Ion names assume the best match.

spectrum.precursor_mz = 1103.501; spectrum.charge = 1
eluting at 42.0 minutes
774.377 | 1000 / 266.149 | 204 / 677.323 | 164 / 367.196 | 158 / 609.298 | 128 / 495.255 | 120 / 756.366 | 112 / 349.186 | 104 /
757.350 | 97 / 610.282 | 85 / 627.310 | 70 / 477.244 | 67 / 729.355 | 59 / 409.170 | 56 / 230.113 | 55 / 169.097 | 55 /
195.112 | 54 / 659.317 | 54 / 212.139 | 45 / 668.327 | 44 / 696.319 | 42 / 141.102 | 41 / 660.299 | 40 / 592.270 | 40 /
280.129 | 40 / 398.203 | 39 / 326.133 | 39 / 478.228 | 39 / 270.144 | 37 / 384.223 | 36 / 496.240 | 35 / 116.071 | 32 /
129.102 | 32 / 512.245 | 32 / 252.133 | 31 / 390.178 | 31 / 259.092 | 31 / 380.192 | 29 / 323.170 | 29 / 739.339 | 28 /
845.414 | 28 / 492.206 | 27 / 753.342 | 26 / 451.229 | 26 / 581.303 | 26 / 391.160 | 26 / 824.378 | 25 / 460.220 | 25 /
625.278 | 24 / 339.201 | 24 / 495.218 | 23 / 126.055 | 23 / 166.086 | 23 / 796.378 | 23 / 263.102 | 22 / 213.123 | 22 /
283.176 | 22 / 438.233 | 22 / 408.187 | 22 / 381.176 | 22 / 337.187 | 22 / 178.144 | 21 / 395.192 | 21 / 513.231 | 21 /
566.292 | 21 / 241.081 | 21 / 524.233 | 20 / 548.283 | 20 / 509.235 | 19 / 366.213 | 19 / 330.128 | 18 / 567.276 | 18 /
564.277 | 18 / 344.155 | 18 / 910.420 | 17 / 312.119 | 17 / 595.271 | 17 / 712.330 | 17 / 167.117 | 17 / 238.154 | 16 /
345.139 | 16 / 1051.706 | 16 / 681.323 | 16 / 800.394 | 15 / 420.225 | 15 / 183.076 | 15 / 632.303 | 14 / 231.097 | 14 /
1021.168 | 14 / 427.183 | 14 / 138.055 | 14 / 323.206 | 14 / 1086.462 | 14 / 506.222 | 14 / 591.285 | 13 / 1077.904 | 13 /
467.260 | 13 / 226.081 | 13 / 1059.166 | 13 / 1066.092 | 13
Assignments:
- 166.09: y1
- 280.13: y2
- 408.19: y3
- 509.24: y4
- 677.32: y6
- 774.38: y7
- 845.41: y8
- 259.09: b2
- 330.13: b3
- 427.18: b4
- 524.23: b5
- 595.27: b6
- 696.32: b7
- 824.38: b8
- 390.18: y3-H2O
- 659.32: y6-H2O
- 660.30: y6-NH3
- 756.37: y7-H2O
- 757.35: y7-NH3
- 506.22: b5-H2O
- 231.10: a2
- 496.24: a5
- 567.28: a6
- 668.33: a7
- 796.38: a8
- 252.13: internal-PAT-H2O
- 266.15: internal-APP
- 270.14: internal-PAT
- 337.19: internal-APPA
- 344.16: internal-TQN
- 367.20: internal-PPAT
- 395.19: internal-EAPP
- 398.20: internal-PATQ
- 495.26: internal-PPATQ
- 512.25: internal-PATQN
- 609.30: internal-PPATQN
Peptide: EEAPPATQNF
Confidence: 99%
Mods: none
Chemical formula: C48H70N12O18
Calculated monoisotopic mass: 1102.4931 Da
Share of listed intensity explained: 60%
Observed mass: 1102.494 Da
Order taken from the database: none

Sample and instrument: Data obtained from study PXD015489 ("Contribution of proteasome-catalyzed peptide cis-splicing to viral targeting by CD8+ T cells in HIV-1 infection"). Derived from Homo sapiens. Recorded for this sample: strain: C8166; material: T cell line cells; treatment: uninfected; extract: HLA class I-bound peptides (W6/32 immunoprecipitation). No protease step here; the peptides were measured undigested. These spectra were measured on Orbitrap Fusion Lumos.